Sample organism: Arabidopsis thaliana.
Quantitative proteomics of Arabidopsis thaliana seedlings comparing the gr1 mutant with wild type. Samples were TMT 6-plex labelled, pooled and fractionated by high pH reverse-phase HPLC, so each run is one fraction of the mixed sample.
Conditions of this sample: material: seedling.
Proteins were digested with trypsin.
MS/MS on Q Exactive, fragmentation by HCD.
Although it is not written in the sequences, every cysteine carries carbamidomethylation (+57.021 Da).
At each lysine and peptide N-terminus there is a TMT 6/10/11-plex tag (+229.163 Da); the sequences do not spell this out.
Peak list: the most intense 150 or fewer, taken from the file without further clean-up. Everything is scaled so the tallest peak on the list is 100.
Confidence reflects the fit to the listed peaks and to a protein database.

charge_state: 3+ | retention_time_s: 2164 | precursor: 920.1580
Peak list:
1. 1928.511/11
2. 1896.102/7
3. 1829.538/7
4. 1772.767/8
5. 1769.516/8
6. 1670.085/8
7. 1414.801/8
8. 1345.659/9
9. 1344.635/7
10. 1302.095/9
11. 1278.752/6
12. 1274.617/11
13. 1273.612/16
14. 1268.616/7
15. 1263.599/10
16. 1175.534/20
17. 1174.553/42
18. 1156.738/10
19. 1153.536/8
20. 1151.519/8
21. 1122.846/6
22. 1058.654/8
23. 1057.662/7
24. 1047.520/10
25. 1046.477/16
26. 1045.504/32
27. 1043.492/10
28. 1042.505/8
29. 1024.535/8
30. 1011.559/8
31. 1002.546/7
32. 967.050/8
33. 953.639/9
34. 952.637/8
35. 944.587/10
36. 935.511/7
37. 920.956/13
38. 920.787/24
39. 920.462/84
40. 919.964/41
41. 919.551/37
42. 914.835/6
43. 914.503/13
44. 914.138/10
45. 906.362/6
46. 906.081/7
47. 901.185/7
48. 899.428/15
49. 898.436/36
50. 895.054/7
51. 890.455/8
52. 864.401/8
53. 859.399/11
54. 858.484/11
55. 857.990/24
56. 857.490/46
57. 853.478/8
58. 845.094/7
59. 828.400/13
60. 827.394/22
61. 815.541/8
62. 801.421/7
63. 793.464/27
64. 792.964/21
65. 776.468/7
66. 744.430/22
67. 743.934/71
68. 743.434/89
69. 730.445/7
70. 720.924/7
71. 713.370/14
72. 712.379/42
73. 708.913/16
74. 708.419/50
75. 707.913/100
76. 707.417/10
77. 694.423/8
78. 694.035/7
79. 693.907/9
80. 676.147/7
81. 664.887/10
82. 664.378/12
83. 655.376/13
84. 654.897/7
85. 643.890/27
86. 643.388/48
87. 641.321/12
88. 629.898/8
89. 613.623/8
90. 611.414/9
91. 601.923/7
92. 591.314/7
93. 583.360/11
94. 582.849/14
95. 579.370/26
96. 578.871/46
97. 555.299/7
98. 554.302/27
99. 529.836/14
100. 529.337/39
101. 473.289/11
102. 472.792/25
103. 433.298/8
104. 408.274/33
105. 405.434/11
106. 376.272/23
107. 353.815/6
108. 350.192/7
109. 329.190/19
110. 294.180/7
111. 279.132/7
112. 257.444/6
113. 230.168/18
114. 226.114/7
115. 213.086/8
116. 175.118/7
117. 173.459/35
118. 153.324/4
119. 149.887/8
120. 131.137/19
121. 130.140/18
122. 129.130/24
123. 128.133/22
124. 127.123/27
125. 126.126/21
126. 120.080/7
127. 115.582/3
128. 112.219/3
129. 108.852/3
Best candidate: KIDELVEEAVEFADASPQPGR
ID confidence: very strong
Mods: only the fixed ones | Calculated mass: 2757.4591 Da | Intensity explained: 59% | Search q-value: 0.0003 | Precursor neutral mass: 2757.452 Da
Peak identities: 120.08 = F immonium, 126.13 = reporter, 127.12 = reporter, 128.13 = reporter, 129.13 = reporter, 130.14 = reporter, 131.14 = reporter, 175.12 = y1, 230.17 = whole tag, 329.19 = y3, 408.27 = b3 2+, 472.79 = b4 2+, 473.29 = b4 2+ isotope, 529.34 = b5 2+, 529.84 = b5 2+ isotope, 554.30 = y5, 578.87 = b6 2+, 579.37 = b6 2+ isotope, 643.39 = b7 2+, 643.89 = b7 2+ isotope, 707.91 = b8 2+, 708.42 = b8 2+ isotope, 712.38 = y7, 743.43 = b9 2+, 743.93 = b9 2+ isotope, 744.43 = b9 2+ 2nd isotope, 792.96 = b10 2+, 793.46 = b10 2+ isotope, 815.54 = b3, 827.39 = y8, 828.40 = y8 isotope, 857.49 = b11 2+, 857.99 = b11 2+ isotope, 858.48 = b11 2+ 2nd isotope, 898.44 = y9, 899.43 = y17-NH3 2+, 914.14 = precursor-H2O 3+, 914.50 = precursor-NH3 3+, 914.84 = precursor-NH3 3+ isotope, 944.59 = b4, 1045.50 = y10, 1057.66 = b5, 1156.74 = b6, 1174.55 = y11, 1273.61 = y12, 1274.62 = y12 isotope, 1344.64 = y13, 1414.80 = b8